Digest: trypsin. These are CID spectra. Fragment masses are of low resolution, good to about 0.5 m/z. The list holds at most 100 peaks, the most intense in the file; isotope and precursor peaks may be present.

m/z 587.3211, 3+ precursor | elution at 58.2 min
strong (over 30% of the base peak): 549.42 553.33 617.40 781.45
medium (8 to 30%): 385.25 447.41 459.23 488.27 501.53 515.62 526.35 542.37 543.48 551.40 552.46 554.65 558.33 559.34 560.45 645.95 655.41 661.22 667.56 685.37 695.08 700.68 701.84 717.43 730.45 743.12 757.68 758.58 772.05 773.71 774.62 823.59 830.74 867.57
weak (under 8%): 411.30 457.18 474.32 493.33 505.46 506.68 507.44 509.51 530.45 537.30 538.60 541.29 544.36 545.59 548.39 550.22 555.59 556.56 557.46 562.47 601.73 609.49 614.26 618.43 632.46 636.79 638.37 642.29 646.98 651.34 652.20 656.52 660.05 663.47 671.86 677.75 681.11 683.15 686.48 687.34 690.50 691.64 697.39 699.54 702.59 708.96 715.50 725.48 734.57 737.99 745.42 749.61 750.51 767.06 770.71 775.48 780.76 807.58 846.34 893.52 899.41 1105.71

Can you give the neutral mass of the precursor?
The neutral mass is 1758.941 Da, from (m/z − 1.00728) × 3.

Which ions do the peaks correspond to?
{"488.27": "y4", "617.40": "y5", "730.45": "y6", "893.52": "y7", "447.41": "y7++", "553.33": "y9++", "667.56": "y11++", "526.35": "b5", "655.41": "b6", "867.57": "b8", "743.12": "b13++", "772.05": "y13-H2O++", "638.37": "b6-NH3", "618.43": "y5 13C", "656.52": "b6 13C"}

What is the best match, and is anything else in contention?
{"AKLNVEPDYLEVLEK": "very strong"}

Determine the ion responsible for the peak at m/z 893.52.
m/z 893.52 corresponds to y7, i.e. the last 7 residues (YLEVLEK), charge 1+.

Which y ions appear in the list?
y4, y5, y6, y7, y9 and y11.

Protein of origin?
SLIT and NTRK-like protein 5 (Slitrk5, Q810B7, Mus musculus), residues 936 to 950; number of other genes with the same peptide: 1.